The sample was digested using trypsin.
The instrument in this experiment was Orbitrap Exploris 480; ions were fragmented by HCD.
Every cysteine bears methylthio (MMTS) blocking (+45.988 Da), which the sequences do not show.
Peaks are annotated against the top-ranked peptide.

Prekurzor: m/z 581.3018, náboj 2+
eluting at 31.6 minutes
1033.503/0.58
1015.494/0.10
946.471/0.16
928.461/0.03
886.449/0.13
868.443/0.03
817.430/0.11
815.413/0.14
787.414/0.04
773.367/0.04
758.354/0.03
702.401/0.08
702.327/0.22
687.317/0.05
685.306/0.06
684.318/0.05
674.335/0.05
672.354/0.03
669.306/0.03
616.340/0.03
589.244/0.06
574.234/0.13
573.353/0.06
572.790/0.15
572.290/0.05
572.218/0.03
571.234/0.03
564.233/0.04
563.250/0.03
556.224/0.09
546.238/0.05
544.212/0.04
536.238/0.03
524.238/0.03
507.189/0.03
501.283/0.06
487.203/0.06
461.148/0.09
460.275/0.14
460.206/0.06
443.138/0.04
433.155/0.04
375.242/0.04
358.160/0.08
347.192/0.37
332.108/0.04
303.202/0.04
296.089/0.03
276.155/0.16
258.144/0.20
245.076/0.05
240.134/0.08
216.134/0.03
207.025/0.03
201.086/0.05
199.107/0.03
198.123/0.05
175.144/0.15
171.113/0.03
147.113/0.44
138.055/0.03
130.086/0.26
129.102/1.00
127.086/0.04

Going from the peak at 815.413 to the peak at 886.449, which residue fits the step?
The gap comes to 71.036. The residue that fits is alanine (A), residue mass 71.037.

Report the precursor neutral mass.
The m/z less the proton mass (1.00728), all multiplied by 2, is 1160.589 Da.

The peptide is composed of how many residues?
It contains 10 residues.

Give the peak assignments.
{"147.113": "y1", "276.155": "y2", "347.192": "y3", "460.275": "y4", "702.401": "y6", "817.430": "y7", "946.471": "y8", "1033.503": "y9", "216.134": "b2", "460.206": "b4", "589.244": "b5", "702.327": "b6", "815.413": "b7", "886.449": "b8", "1015.494": "b9", "129.102": "y1-H2O", "130.086": "y1-NH3", "258.144": "y2-H2O", "928.461": "y8-H2O", "198.123": "b2-H2O", "199.107": "b2-NH3", "571.234": "b5-H2O", "572.218": "b5-NH3", "684.318": "b6-H2O", "685.306": "b6-NH3", "868.443": "b8-H2O", "674.335": "a6", "787.414": "a7", "572.790": "precursor-NH3++", "201.086": "AE internal", "245.076": "ED internal", "332.108": "SED internal", "358.160": "DEL internal", "461.148": "SEDE internal", "487.203": "EDEL internal"}

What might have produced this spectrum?
KSEDELIAEK
Certainty: 0.99

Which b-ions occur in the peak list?
b2, b4, b5, b6, b7, b8 and b9.